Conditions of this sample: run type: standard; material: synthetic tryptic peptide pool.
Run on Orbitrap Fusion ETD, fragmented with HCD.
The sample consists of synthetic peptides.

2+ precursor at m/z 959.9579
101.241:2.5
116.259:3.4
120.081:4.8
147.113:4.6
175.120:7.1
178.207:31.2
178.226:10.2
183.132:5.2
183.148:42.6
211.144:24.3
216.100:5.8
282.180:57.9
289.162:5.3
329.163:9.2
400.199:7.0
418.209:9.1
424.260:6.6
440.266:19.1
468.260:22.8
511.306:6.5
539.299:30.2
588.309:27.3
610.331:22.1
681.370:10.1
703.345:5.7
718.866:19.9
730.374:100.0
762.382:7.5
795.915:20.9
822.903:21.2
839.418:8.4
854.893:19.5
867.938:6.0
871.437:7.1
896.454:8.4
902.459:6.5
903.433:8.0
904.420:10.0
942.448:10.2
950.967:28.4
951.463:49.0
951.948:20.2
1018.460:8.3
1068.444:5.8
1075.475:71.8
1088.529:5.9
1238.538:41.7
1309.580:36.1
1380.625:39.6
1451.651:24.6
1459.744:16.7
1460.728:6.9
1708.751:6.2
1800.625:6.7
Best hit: PIAWAAAYGNNSDGIENR [99%]
Modifications: none; Elemental formula: C83H123N25O28; Calculated mass: 1917.8969 Da; Explained intensity: 64%; Cleavages seen: 14 of 17; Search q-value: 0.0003; Residues the ladder does not order: P1-I2, N11-S12, G14-I15
Peak identities: y1 (175.120), y2 (289.162), y3 (418.209), y5 (588.309), y6 (703.345), y8 (904.420), y9 (1018.460), y10 (1075.475), y11 (1238.538), y12 (1309.580), y13 (1380.625), y14 (1451.651), y16 (1708.751), y16^2 (854.893), b2 (211.144), b3 (282.180), b4 (468.260), b5 (539.299), b6 (610.331), b7 (681.370), y3-H2O (400.199), a2 (183.148), a4 (440.266), a5 (511.306), parent-H2O^2 (950.967), parent-NH3^2 (951.463), internal AWA (329.163)